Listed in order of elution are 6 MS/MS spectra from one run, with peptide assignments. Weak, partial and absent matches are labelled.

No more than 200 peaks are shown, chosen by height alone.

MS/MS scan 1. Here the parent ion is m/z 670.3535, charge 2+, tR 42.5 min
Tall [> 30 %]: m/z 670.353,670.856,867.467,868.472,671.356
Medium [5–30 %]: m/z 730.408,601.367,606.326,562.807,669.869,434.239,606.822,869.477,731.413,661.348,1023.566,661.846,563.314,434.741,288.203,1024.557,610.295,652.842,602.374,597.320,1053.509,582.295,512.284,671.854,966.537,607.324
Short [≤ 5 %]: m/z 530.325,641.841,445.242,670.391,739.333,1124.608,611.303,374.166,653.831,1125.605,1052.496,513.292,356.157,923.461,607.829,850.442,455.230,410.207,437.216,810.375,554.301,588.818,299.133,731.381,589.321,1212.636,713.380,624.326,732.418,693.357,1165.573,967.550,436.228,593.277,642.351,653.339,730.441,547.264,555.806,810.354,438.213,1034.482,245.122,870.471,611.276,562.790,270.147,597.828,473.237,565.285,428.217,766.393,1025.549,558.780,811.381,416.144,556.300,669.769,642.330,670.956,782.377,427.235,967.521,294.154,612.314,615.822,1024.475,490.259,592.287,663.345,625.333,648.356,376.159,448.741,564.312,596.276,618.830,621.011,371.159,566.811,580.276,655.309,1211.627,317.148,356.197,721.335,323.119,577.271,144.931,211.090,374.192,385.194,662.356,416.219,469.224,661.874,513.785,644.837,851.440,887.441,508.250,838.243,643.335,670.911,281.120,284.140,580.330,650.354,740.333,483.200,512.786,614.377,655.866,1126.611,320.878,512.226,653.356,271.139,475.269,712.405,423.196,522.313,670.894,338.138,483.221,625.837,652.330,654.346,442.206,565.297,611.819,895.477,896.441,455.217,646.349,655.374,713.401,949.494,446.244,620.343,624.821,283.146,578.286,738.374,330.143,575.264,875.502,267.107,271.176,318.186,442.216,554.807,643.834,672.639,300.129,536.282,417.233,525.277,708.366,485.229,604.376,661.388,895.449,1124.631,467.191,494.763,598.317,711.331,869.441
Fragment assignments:
y(2)+: 288.203
y(4)+: 530.325
y(5)+: 601.367
y(6)+: 730.408
y(7)+: 867.467
y(7)++: 434.239
y(8)+: 966.537
y(9)+: 1023.566
y(9)++: 512.284
y(10)+: 1124.608
y(10)++: 562.807
y(11)+: 1211.627
y(11)++: 606.326
y(12)++: 641.841
b(4)+: 317.148
b(5)+: 374.166
b(6)+: 473.237
b(7)+: 610.295
b(8)+: 739.333
b(9)+: 810.375
b(10)+: 923.461
b(11)+: 1052.496
b(12)+: 1165.573
y(2)-NH3+: 271.176
y(6)-H2O+: 712.405
y(6)-NH3+: 713.380
y(7)-NH3+: 850.442
y(10)-NH3++: 554.301
y(11)-H2O++: 597.320
b(4)-H2O+: 299.133
b(5)-H2O+: 356.157
b(6)-H2O+: 455.230
b(7)-H2O+: 592.287
b(8)-H2O+: 721.335
b(11)-H2O+: 1034.482
a(6)+: 445.242
a(7)+: 582.295
a(9)+: 782.377
precursor-H2O++: 661.348
precursor++: 670.353
int HE: 267.107
int GVH: 294.154
int GVHE: 423.196
int VHEA: 437.216
y(7)++ M+1: 434.741
a(6)+ M+1: 446.244
y(9)++ M+1: 512.786
y(10)-NH3++ M+1: 554.807
y(5)+ M+1: 602.374
y(11)++ M+1: 606.822
y(11)++ M+2: 607.324
y(11)++ M+3: 607.829
b(7)+ M+1: 611.303
precursor-H2O++ M+1: 661.846
precursor++ M+1: 670.856
y(6)+ M+1: 731.413
y(6)+ M+2: 732.418
b(8)+ M+1: 740.333
b(9)+ M+1: 811.381
y(7)-NH3+ M+1: 851.440
y(7)+ M+1: 868.472
y(7)+ M+2: 869.477
y(10)+ M+1: 1125.605
y(10)+ M+2: 1126.611
Sequence: GASTGVHEALELR
Confidence: 0.99
Calculated mass: 1338.6892 Da; Bonds covered: 12 of 12; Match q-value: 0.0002; Measured neutral mass: 1338.692 Da; Order taken from the database: none

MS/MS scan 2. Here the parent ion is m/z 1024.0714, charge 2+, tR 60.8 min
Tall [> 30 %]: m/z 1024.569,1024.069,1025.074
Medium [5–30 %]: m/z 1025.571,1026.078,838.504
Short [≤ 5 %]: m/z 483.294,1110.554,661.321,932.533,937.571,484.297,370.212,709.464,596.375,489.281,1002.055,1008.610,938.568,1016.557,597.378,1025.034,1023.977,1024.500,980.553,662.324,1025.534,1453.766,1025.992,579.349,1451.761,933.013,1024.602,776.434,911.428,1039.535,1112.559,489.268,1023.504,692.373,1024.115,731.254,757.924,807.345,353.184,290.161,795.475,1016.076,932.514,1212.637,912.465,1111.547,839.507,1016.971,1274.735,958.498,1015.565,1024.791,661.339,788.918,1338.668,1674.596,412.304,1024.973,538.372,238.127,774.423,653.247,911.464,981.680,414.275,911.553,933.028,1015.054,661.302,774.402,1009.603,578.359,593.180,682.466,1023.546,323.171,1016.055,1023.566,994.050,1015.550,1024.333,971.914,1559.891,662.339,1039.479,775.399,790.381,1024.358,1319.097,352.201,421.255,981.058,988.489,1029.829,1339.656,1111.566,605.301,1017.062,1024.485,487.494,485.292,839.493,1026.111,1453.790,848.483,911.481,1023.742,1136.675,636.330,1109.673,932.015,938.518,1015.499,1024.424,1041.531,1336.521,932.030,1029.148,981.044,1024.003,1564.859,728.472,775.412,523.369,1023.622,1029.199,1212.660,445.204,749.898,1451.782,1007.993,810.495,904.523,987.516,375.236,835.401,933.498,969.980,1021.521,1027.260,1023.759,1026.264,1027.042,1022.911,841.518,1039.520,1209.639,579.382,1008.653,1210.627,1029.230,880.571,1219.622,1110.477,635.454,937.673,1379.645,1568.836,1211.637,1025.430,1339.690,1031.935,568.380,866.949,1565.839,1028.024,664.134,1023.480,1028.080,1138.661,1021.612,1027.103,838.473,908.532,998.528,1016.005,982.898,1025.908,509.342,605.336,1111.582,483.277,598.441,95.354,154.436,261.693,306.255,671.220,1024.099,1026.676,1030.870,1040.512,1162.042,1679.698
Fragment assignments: none
Sequence: unidentified
Measured neutral mass: 2046.128 Da

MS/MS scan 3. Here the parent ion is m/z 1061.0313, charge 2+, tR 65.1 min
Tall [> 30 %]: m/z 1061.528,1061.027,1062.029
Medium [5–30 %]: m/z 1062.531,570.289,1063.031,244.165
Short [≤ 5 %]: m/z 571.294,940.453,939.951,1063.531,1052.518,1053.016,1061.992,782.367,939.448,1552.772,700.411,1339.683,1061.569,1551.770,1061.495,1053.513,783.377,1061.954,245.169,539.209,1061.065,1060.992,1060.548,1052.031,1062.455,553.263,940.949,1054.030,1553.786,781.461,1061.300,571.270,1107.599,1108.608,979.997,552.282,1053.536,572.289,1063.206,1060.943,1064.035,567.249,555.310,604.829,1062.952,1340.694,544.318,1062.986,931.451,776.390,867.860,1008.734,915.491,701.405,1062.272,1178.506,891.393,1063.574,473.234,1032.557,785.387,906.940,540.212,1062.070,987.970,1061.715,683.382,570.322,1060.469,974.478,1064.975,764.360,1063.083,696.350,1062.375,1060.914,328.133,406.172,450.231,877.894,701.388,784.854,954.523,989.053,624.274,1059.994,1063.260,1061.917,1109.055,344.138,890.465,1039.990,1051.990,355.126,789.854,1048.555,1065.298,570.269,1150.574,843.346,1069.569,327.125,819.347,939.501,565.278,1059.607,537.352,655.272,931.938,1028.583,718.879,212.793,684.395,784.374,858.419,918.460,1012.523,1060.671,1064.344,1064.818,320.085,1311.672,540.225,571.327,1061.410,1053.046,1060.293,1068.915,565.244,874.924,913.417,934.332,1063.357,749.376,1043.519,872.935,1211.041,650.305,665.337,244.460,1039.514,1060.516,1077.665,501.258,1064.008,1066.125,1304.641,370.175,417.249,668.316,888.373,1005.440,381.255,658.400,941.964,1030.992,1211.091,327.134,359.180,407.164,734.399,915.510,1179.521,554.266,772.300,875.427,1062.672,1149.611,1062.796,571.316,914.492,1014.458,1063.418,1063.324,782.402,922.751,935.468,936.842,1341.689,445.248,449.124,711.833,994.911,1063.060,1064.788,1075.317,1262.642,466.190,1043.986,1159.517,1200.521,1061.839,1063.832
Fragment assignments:
y(2)+: 244.165
y(4)+: 473.234
y(5)+: 570.289
y(7)+: 782.367
y(8)+: 913.417
y(9)+: 1014.458
b(4)+: 445.248
b(5)+: 544.318
b(6)+: 700.411
b(9)+: 1107.599
b(10)++: 604.829
b(11)+: 1339.683
b(12)++: 718.879
b(13)+: 1551.770
b(13)++: 776.390
b(16)++: 939.448
b(17)++: 987.970
y(5)-NH3+: 553.263
y(7)-H2O+: 764.360
y(10)-H2O+: 1159.517
b(6)-NH3+: 683.382
b(15)-H2O++: 872.935
a(4)+: 417.249
precursor-H2O++: 1052.031
precursor-NH3++: 1052.518
precursor++: 1061.027
int PLAVR: 537.352
int PDPNN[Deamidated]: 539.209
y(2)+ M+1: 245.169
int PDPNN[Deamidated] M+1: 540.212
y(5)-NH3+ M+1: 554.266
y(5)+ M+1: 571.294
y(7)+ M+1: 783.377
y(7)+ M+2: 784.374
b(16)++ M+1: 939.951
b(16)++ M+2: 940.453
b(16)++ M+3: 940.949
precursor-NH3++ M+1: 1053.016
precursor-NH3++ M+2: 1053.513
b(9)+ M+1: 1108.608
b(11)+ M+1: 1340.694
b(11)+ M+2: 1341.689
b(13)+ M+1: 1552.772
b(13)+ M+2: 1553.786
Sequence: YPLAVRPFYTMPDPNN[Deamidated]PK
Confidence: 0.90
Competing matches: YPLAVRPFYTMPDPN[Deamidated]NPK 0.10
The doubt is over which residue is modified.
Calculated mass: 2120.0401 Da; Bonds covered: 11 of 17; Measured neutral mass: 2120.048 Da; Order taken from the database: Y1-A4, P7-Y9, N15-N16

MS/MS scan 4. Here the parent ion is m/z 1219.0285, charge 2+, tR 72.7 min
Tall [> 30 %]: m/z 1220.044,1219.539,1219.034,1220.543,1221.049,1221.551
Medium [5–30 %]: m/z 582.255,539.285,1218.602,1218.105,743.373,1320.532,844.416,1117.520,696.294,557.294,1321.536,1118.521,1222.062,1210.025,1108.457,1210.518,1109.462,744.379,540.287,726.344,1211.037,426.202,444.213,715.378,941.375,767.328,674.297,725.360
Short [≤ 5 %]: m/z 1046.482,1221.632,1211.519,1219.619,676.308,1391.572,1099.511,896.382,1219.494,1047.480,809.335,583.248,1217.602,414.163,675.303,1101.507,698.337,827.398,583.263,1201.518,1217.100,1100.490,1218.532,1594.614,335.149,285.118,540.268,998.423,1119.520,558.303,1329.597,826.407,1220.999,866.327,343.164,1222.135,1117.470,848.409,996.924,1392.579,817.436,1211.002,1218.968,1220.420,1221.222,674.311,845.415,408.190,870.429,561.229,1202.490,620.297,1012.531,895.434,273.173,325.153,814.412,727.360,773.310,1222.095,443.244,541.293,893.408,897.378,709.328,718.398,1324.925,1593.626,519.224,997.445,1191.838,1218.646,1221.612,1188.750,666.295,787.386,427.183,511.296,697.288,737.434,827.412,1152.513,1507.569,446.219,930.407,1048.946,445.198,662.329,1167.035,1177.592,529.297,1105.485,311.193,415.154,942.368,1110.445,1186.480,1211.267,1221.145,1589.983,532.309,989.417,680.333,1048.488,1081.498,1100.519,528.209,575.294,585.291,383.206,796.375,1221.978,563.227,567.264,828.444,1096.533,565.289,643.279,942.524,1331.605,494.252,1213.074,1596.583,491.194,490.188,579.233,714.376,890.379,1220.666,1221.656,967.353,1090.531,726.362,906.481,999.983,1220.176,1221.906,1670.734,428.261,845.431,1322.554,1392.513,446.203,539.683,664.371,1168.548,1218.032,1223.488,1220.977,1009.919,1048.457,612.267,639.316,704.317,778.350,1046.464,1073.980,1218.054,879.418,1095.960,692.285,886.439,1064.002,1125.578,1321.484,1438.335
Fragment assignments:
y(2)+: 285.118
y(3)+: 414.163
y(10)+: 1108.457
y(11)+: 1223.488
y(12)+: 1320.532
y(13)+: 1391.572
y(13)++: 696.294
y(15)+: 1593.626
b(3)+: 343.164
b(4)+: 444.213
b(5)+: 557.294
b(6)+: 743.373
b(7)+: 844.416
b(9)+: 1046.482
b(10)+: 1117.520
b(12)+: 1329.597
y(21)-H2O++: 1152.513
b(3)-H2O+: 325.153
b(4)-H2O+: 426.202
b(4)-NH3+: 427.183
b(5)-H2O+: 539.285
b(5)-NH3+: 540.268
b(6)-H2O+: 725.360
b(6)-NH3+: 726.344
b(7)-H2O+: 826.407
b(7)-NH3+: 827.398
b(10)-H2O+: 1099.511
b(10)-NH3+: 1100.490
a(5)+: 529.297
a(6)+: 715.378
precursor-H2O++: 1210.025
precursor++: 1219.034
b(5)-H2O+ M+1: 540.287
b(5)-H2O+ M+2: 541.293
b(5)+ M+1: 558.303
b(6)-H2O+ M+1: 726.362
b(6)+ M+1: 744.379
b(7)-H2O+ M+1: 827.412
b(7)+ M+1: 845.415
b(9)+ M+1: 1047.480
b(9)+ M+2: 1048.488
b(10)-H2O+ M+1: 1100.519
y(10)+ M+1: 1109.462
b(10)+ M+1: 1118.521
b(10)+ M+2: 1119.520
precursor-H2O++ M+1: 1210.518
precursor++ M+1: 1219.539
precursor++ M+2: 1220.044
precursor++ M+3: 1220.543
y(12)+ M+1: 1321.536
y(13)+ M+1: 1392.579
Sequence: DNLTLWTSDAPDADEANPPEEH
Confidence: 0.90
Calculated mass: 2436.0353 Da; Bonds covered: 11 of 21; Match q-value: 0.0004; Protein match: 14-3-3 domain-containing protein (BJG266_LOCUS13624, A0A814XEX3); Measured neutral mass: 2436.042 Da; Order taken from the database: D1-L3, S8-D9, A13-P19, E21-H22

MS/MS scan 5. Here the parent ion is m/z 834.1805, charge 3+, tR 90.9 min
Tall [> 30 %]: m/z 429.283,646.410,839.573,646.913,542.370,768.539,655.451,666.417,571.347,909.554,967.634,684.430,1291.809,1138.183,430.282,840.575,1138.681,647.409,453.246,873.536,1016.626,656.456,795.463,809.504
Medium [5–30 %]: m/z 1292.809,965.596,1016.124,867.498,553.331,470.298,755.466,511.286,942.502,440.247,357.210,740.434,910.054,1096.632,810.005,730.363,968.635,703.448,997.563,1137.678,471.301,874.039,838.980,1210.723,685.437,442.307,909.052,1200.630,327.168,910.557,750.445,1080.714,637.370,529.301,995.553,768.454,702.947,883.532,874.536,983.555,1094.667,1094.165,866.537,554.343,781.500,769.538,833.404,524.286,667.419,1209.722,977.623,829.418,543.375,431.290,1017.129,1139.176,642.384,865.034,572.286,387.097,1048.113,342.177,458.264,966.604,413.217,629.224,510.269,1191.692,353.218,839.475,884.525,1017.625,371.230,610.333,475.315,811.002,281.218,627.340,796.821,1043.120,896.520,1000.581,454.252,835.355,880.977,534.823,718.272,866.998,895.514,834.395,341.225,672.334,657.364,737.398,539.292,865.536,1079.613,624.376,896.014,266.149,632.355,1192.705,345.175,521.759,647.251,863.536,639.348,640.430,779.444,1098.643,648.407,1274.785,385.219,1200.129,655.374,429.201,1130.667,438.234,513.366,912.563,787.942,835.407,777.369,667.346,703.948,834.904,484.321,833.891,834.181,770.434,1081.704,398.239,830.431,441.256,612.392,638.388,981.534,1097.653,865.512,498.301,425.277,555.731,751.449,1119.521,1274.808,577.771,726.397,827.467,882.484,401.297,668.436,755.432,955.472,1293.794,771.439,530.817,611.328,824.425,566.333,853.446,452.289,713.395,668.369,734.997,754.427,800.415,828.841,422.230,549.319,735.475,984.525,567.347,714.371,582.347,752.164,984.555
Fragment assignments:
y(3)+: 429.283
y(4)+: 542.370
y(5)+: 655.451
y(6)+: 768.539
y(7)+: 839.573
y(8)+: 967.634
y(8)++: 484.321
y(9)+: 1080.714
y(11)+: 1291.809
y(11)++: 646.410
y(12)++: 702.947
y(15)++: 809.504
y(16)++: 873.536
y(17)++: 909.052
y(18)++: 965.596
y(19)++: 1016.124
y(21)++: 1094.165
y(22)++: 1137.678
b(4)+: 371.230
b(5)+: 470.298
b(6)+: 571.347
b(7)+: 684.430
b(8)+: 755.466
b(9)+: 883.532
b(11)+: 997.563
b(12)+: 1096.632
b(13)+: 1209.722
y(11)-NH3+: 1274.785
b(4)-H2O+: 353.218
b(5)-H2O+: 452.289
b(6)-H2O+: 553.331
b(7)-H2O+: 666.417
b(9)-H2O+: 865.512
b(12)-NH3+: 1079.613
a(5)+: 442.307
precursor+++: 834.181
int QGGV: 342.177
int SGVT: 345.175
int PNIQ: 453.246
int PNIQA: 524.286
int PNIQAI: 637.370
int PNIQ M+1: 454.252
y(4)+ M+1: 543.375
y(11)++ M+1: 646.913
y(11)++ M+2: 647.409
y(5)+ M+1: 656.456
b(7)-H2O+ M+1: 667.419
b(7)+ M+1: 685.437
y(12)++ M+1: 703.448
y(12)++ M+2: 703.948
y(6)+ M+1: 769.538
y(15)++ M+1: 810.005
y(7)+ M+1: 840.575
y(16)++ M+1: 874.039
y(16)++ M+2: 874.536
y(8)+ M+1: 968.635
y(19)++ M+1: 1016.626
y(19)++ M+2: 1017.129
y(19)++ M+3: 1017.625
y(21)++ M+1: 1094.667
y(22)++ M+1: 1138.183
y(22)++ M+2: 1138.681
y(22)++ M+3: 1139.176
y(11)+ M+1: 1292.809
Sequence: LLSGVTIAQGGVLPNIQAILLPK[Carbamidomethyl]K
Confidence: 0.65
Competing matches: LLSGVTIAQGGVLPNIQAILLPKK[Carbamidomethyl] 0.05; something unlisted 0.30
The doubt is over which residue is modified.
Measured neutral mass: 2499.520 Da

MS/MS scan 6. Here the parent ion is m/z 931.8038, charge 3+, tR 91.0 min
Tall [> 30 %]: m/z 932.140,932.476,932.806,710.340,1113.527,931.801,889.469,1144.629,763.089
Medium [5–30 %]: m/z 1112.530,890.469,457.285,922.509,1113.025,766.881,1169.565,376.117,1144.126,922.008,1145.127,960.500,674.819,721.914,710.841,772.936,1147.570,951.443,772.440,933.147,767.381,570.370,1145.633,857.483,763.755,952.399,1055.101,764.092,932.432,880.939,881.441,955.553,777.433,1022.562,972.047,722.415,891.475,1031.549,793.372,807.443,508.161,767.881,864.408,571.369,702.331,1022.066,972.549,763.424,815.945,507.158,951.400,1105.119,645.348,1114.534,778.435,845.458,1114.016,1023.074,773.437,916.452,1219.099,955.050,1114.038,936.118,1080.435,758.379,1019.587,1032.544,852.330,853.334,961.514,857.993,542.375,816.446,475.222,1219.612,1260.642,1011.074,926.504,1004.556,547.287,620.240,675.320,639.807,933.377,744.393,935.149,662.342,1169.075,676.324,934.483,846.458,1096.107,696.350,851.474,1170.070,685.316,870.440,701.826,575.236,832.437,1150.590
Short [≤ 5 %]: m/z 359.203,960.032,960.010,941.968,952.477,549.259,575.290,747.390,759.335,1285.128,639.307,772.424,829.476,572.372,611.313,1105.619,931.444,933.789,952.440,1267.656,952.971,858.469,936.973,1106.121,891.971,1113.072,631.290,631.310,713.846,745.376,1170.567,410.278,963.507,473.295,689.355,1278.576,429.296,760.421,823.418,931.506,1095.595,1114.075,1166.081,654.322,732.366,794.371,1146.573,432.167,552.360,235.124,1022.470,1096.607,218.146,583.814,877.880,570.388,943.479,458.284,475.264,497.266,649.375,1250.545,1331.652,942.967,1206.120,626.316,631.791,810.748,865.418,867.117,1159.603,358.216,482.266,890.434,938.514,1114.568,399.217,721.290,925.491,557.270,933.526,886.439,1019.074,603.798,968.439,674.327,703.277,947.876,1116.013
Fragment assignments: none
Sequence: no confident match
Measured neutral mass: 2792.390 Da

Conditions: Sample organism: Adineta vaga. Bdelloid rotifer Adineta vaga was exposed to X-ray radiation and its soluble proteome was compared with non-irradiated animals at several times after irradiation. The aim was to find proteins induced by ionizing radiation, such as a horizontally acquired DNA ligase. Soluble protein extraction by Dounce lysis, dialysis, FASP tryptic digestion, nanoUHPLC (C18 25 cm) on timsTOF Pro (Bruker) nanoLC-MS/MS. Experimental condition: material: whole animal soluble protein extract. Protein digestion was performed with trypsin. Data acquired on timsTOF Pro.